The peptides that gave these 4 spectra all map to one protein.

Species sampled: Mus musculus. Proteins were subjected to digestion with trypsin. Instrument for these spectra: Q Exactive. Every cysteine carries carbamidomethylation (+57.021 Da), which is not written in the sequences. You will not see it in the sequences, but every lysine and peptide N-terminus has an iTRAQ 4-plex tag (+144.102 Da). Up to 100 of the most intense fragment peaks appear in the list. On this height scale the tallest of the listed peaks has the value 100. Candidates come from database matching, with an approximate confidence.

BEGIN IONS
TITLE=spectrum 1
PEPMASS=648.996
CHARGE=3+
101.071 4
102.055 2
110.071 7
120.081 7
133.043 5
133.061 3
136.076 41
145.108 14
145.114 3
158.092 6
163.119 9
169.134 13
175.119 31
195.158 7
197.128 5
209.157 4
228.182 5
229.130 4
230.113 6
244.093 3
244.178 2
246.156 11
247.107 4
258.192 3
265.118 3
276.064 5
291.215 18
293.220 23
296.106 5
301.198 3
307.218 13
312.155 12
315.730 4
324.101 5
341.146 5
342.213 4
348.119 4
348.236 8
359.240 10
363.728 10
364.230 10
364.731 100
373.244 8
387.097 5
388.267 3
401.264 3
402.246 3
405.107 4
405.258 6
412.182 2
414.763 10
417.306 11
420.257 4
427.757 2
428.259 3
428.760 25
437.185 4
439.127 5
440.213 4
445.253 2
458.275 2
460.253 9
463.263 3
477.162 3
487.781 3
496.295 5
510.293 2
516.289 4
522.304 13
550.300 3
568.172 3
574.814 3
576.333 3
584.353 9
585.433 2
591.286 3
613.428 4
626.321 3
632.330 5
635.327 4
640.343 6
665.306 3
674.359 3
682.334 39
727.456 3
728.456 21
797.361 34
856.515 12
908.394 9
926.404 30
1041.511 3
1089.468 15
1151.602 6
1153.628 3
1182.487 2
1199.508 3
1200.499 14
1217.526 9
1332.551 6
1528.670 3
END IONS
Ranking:
1) KPVDQYEDCYLAR (confidence 99%)
Marked peaks:
175.12 → y1
246.16 → y2
359.24 → y3
522.30 → y4
682.33 → y5
797.36 → y6
926.40 → y7
1089.47 → y8
1217.53 → y9
1332.55 → y10
1528.67 → y12
417.31 → b1
209.16 → b1++
613.43 → b3
307.22 → b3++
728.46 → b4
364.73 → b4++
856.52 → b5
428.76 → b5++
510.29 → b6++
574.81 → b7++
632.33 → b8++
158.09 → y1-NH3
229.13 → y2-NH3
342.21 → y3-NH3
665.31 → y5-NH3
908.39 → y7-H2O
1199.51 → y9-H2O
1200.50 → y9-NH3
585.43 → a3
169.13 → internal-PV-CO
197.13 → internal-PV
244.09 → internal-DQ
276.06 → internal-DC
296.11 → internal-CY-CO
312.16 → internal-PVD
324.10 → internal-CY
387.10 → internal-EDC-H2O
405.11 → internal-EDC
437.19 → internal-CYL
439.13 → internal-DCY
440.21 → internal-PVDQ
568.17 → internal-YEDC
101.07 → Q immonium
102.06 → E immonium
133.04 → C(cam) immonium
136.08 → Y immonium
145.11 → whole tag

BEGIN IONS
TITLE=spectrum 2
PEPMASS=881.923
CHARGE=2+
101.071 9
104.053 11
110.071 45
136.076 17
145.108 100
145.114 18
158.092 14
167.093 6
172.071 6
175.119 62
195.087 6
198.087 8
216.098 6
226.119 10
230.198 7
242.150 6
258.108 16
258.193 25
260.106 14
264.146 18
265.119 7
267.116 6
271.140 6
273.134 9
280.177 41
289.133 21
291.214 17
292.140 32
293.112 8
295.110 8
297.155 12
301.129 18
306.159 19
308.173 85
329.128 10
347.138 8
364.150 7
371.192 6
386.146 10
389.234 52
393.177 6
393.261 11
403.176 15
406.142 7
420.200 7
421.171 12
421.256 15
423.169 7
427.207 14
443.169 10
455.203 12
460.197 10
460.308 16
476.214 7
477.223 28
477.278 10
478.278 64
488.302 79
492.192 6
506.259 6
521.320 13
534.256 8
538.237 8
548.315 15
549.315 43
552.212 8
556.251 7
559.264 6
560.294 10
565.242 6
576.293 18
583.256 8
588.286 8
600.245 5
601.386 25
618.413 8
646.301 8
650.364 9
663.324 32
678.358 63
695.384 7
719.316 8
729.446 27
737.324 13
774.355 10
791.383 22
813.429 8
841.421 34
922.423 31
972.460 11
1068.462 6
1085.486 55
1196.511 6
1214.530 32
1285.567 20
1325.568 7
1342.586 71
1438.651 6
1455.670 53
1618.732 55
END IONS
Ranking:
1) YLGAEYMQSVGNMR (confidence 99%)
Marked peaks:
175.12 → y1
306.16 → y2
420.20 → y3
477.22 → y4
576.29 → y5
663.32 → y6
791.38 → y7
922.42 → y8
1085.49 → y9
1214.53 → y10
1285.57 → y11
1342.59 → y12
1455.67 → y13
308.17 → b1
421.26 → b2
478.28 → b3
549.32 → b4
678.36 → b5
841.42 → b6
972.46 → b7
158.09 → y1-NH3
289.13 → y2-NH3
403.18 → y3-NH3
460.20 → y4-NH3
559.26 → y5-NH3
646.30 → y6-NH3
774.36 → y7-NH3
1068.46 → y9-NH3
1196.51 → y10-H2O
1325.57 → y12-NH3
1438.65 → y13-NH3
280.18 → a1
393.26 → a2
521.32 → a4
650.36 → a5
813.43 → a6
172.07 → internal-GN
198.09 → internal-QS-H2O
216.10 → internal-QS
242.15 → internal-LGA
258.11 → internal-GAE
260.11 → internal-MQ
265.12 → internal-EY-CO
267.12 → internal-YM-CO
271.14 → internal-VGN
293.11 → internal-EY
295.11 → internal-YM
329.13 → internal-MQS-H2O
347.14 → internal-MQS
364.15 → internal-AEY
371.19 → internal-LGAE
421.17 → internal-GAEY
423.17 → internal-YMQ
552.21 → internal-EYMQ
101.07 → Q immonium
104.05 → M immonium
136.08 → Y immonium
145.11 → whole tag

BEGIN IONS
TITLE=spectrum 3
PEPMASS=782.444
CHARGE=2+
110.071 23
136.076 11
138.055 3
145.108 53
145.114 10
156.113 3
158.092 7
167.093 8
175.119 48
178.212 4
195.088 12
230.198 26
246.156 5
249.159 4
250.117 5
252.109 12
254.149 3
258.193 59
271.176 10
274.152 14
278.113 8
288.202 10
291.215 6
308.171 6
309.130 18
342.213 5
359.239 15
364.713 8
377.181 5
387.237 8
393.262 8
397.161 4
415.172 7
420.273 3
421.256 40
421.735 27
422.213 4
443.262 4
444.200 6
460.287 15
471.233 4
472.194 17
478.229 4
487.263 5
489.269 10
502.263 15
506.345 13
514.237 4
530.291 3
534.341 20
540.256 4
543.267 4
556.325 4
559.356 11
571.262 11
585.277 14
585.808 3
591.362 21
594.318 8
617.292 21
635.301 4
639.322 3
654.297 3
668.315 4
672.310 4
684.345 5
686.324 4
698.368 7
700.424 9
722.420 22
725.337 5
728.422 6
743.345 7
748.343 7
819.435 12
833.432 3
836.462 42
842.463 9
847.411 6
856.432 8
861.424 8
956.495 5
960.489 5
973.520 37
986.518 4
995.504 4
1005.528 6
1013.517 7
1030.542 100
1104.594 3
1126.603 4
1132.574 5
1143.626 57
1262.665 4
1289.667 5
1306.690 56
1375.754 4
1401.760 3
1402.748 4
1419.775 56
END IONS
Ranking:
1) LYLGHNYVTAIR (confidence 99%)
Marked peaks:
175.12 → y1
288.20 → y2
359.24 → y3
460.29 → y4
559.36 → y5
722.42 → y6
836.46 → y7
973.52 → y8
487.26 → y8++
1030.54 → y9
1143.63 → y10
1306.69 → y11
258.19 → b1
421.26 → b2
534.34 → b3
591.36 → b4
728.42 → b5
842.46 → b6
421.74 → b6++
1005.53 → b7
1104.59 → b8
158.09 → y1-NH3
271.18 → y2-NH3
342.21 → y3-NH3
443.26 → y4-NH3
819.44 → y7-NH3
956.50 → y8-NH3
1013.52 → y9-NH3
1126.60 → y10-NH3
1289.67 → y11-NH3
594.32 → b9-H2O++
230.20 → a1
393.26 → a2
506.35 → a3
700.42 → a5
167.09 → internal-GH-CO
195.09 → internal-GH
250.12 → internal-NY-CO
252.11 → internal-HN
278.11 → internal-NY
308.17 → internal-LGH
309.13 → internal-GHN
377.18 → internal-NYV
415.17 → internal-HNY
422.21 → internal-LGHN
471.23 → internal-YLGH
472.19 → internal-GHNY
478.23 → internal-NYVT
514.24 → internal-HNYV
110.07 → H immonium
136.08 → Y immonium
145.11 → whole tag

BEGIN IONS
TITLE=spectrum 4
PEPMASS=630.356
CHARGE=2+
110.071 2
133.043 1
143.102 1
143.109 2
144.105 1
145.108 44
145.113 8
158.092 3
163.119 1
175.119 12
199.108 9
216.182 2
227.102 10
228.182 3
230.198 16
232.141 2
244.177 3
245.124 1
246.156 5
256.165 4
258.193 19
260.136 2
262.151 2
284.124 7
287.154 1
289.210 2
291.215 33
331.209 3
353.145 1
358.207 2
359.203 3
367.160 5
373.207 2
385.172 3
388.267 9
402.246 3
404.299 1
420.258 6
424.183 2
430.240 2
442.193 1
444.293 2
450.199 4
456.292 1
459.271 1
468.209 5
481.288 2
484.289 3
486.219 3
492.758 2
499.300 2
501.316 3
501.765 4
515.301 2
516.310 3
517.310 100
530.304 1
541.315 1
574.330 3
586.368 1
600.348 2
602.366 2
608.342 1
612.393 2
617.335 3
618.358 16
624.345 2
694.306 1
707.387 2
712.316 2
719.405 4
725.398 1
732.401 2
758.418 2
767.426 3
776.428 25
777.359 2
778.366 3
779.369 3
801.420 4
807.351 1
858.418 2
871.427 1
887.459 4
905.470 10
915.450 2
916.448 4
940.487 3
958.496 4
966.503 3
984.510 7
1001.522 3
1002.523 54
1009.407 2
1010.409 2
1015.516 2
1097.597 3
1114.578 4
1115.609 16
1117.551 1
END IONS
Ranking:
1) LPEGTTPEK (confidence 99%)
Marked peaks:
291.22 → y1
420.26 → y2
517.31 → y3
618.36 → y4
719.41 → y5
776.43 → y6
905.47 → y7
1002.52 → y8
501.77 → y8++
258.19 → b1
484.29 → b3
541.32 → b4
402.25 → y2-H2O
499.30 → y3-H2O
600.35 → y4-H2O
758.42 → y6-H2O
887.46 → y7-H2O
984.51 → y8-H2O
492.76 → y8-H2O++
624.35 → b5-H2O
725.40 → b6-H2O
230.20 → a1
456.29 → a3
199.11 → internal-TP
227.10 → internal-PE
284.12 → internal-PEG
385.17 → internal-PEGT
486.22 → internal-PEGTT
145.11 → whole tag

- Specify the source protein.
  Serotransferrin (Tf, Q921I1).

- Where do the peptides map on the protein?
  KPVDQYEDCYLAR (252-264), LYLGHNYVTAIR (332-343), LPEGTTPEK (659-667), YLGAEYMQSVGNMR (668-681).

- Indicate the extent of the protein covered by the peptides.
  Covered residues: 48/697 (7%).